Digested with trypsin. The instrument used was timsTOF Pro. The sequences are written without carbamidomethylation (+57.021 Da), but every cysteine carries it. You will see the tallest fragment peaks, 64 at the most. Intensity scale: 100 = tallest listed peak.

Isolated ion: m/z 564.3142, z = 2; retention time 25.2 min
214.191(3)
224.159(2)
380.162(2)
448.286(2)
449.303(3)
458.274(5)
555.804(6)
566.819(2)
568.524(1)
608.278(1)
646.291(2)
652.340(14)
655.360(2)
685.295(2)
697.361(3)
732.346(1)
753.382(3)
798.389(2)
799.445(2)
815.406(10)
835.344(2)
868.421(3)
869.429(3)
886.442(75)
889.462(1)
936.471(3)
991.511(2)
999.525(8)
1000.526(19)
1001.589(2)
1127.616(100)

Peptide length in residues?
9 residues.

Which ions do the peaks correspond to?
652.340 → y5
815.406 → y6 +Y
886.442 → y7 +A
999.525 → y8 +I
458.274 → b4-H2O
214.191 → a2
555.804 → p-NH3(2+)
1127.616 → p

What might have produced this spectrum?
1. KIAYYNSLR (prob. 99%)

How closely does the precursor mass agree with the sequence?
The computed m/z is 564.3140; the error is therefore +0.3 ppm.